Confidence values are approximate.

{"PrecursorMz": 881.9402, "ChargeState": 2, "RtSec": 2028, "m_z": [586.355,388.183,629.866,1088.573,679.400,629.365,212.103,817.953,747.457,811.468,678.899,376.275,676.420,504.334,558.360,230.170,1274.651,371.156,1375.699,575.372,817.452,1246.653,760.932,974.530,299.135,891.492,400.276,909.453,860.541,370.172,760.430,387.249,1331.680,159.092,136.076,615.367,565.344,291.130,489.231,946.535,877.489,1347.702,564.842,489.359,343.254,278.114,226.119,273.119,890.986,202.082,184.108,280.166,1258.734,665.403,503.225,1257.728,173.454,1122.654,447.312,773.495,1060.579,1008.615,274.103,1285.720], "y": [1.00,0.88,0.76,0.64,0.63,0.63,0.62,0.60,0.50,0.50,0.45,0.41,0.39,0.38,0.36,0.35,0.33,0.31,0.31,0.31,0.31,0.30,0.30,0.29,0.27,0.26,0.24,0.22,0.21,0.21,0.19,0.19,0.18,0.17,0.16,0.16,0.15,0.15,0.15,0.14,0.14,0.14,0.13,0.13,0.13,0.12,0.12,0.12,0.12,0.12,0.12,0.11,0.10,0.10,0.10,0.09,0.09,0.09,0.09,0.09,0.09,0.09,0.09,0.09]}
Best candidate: (tmt)-LGWPQYNWTPNSA (confidence 0.99)
PTMs: a TMT 6/10/11-plex tag on the N-terminus | Precursor mass error: -1.1 ppm | Matched intensity: 44% | Bonds covered: 9 of 12 | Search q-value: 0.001 | Organism: Homo sapiens | Precursor neutral mass: 1761.866 Da
Fragment ions:
586.36: b3
388.18: y4
1088.57: b7
811.47: b5
558.36: a3
230.17: cleaved tag
1274.65: b8
371.16: y4-NH3
1375.70: b9
1246.65: a8
974.53: b6
299.14: internal-PNS
400.28: b2
370.17: y4-H2O
159.09: immonium W
136.08: immonium Y
291.13: y3
489.23: y5
946.54: a6
1347.70: a9
343.25: b1
273.12: y3-H2O
665.40: b4-H2O
503.23: internal-PQYN
1060.58: a7
274.10: y3-NH3

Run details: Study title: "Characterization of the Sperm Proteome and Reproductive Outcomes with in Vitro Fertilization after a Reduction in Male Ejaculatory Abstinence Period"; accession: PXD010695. The sample under study is from Homo sapiens. Recorded for this sample: material: sperm from semen; clinical group: normal. The protease used was trypsin. Note that the data were acquired on Orbitrap Fusion with HCD fragmentation.